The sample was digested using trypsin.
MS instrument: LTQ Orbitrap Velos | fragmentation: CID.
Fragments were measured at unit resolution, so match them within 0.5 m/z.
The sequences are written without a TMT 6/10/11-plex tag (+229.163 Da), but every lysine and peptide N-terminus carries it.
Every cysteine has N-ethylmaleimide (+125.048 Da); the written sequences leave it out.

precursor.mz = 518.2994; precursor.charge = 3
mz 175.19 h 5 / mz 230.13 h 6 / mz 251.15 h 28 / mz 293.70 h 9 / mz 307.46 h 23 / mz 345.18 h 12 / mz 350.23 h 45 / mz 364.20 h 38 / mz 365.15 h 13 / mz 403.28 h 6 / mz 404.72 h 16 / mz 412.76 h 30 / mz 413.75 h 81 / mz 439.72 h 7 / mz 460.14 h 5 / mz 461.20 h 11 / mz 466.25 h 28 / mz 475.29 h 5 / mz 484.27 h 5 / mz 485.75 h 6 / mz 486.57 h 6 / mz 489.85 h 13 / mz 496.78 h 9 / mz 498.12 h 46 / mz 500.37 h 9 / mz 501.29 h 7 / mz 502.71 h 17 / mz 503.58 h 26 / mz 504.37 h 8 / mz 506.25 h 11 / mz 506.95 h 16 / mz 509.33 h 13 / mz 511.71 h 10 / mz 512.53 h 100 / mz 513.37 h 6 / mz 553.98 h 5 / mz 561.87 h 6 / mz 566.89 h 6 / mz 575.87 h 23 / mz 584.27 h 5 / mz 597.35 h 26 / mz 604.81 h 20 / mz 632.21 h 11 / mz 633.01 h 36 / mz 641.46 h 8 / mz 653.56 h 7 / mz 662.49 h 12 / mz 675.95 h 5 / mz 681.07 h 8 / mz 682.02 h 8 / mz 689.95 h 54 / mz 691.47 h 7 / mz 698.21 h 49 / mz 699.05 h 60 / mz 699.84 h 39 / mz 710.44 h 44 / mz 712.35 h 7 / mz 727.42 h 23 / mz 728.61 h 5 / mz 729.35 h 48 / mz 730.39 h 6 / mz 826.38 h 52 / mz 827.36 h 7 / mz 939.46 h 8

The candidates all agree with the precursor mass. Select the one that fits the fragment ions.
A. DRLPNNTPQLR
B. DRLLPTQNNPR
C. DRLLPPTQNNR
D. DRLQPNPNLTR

C. Matched b and y ion counts: 13 for A, 18 for B, 21 for C and 9 for D.

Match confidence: 99%
Interpreted peaks: 175.19 -> y1; 251.15 -> b2^2; 345.18 -> b1; 364.20 -> b4^2; 403.28 -> y3; 404.72 -> y7-18^2 or b5-17^2; 412.76 -> b5^2; 413.75 -> y7^2; 461.20 -> b6^2 or y8-18^2; 484.27 -> b2-17; 502.71 -> b7-18^2; 511.71 -> b7^2; 512.53 -> precursor-18^3; 575.87 -> b8^2; 597.35 -> b3-17; 604.81 -> y10^2; 632.21 -> y5; 633.01 -> b9^2; 689.95 -> b10^2; 710.44 -> b4-17; 712.35 -> y6-17; 727.42 -> b4; 728.61 -> b4 13C; 729.35 -> y6; 730.39 -> y6 13C; 826.38 -> y7; 827.36 -> y7 13C; 939.46 -> y8